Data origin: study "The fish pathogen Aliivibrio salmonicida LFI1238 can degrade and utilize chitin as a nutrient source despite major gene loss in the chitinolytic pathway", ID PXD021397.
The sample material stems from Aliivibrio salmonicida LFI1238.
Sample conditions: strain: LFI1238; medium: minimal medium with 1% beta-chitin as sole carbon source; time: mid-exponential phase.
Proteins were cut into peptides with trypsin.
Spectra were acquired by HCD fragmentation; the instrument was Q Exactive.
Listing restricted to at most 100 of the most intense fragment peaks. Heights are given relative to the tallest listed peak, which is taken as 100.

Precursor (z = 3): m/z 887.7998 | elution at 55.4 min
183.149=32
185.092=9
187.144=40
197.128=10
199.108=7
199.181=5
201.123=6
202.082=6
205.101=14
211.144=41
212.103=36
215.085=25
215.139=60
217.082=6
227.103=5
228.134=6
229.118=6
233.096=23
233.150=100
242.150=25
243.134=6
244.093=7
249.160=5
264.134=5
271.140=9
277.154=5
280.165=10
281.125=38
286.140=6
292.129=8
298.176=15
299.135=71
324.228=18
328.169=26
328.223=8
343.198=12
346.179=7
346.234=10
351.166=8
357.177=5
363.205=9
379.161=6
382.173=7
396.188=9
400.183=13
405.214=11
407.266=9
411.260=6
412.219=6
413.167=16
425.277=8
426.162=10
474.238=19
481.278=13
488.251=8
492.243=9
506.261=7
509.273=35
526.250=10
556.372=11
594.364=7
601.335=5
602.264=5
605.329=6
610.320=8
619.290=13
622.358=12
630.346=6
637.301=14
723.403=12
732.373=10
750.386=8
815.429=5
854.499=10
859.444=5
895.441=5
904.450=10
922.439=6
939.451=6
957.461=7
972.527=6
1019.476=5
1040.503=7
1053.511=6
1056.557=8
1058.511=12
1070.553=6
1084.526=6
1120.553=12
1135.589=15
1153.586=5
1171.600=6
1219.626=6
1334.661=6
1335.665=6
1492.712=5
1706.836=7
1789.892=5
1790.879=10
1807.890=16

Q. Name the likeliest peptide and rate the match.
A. MTIQYLGDAGQKADTLTPNSPIITL
Conf.: 0.99

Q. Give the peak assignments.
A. 205.101 a2, 215.085 b2-18, 215.139 y2-18, 233.096 b2, 233.150 y2, 244.093 internal GDA, 280.165 internal SPI-18, 281.125 internal PNS-18, 286.140 internal LGD, 298.176 internal SPI, 299.135 internal PNS, 324.228 internal PII, 328.169 b3-18, 328.223 y3-18, 343.198 internal TIQ, 346.179 b3, 346.234 y3, 357.177 internal LGDA, 396.188 internal PNSP, 400.183 internal TPNS, 405.214 internal IQY, 411.260 internal SPII, 412.219 internal NSPI, 425.277 internal PIIT, 474.238 b4, 506.261 internal TIQY, 509.273 internal PNSPI, 556.372 y5, 619.290 b5-18, 622.358 internal PNSPII, 637.301 b5, 732.373 b6-18, 750.386 b6, 854.499 y8, 895.441 b17-18^2+, 904.450 b17^2+, 922.439 b8, 1053.511 b20^2+, 1492.712 b14, 1706.836 b16, 1789.892 b17-18, 1790.879 b17-17, 1807.890 b17

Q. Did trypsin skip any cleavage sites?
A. 1 skipped, after K12.

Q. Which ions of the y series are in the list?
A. y2, y3, y5 and y8.

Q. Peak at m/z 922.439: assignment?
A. The annotation at m/z 922.439 is b8, which stands for the first 8 residues (MTIQYLGD), charge 1+.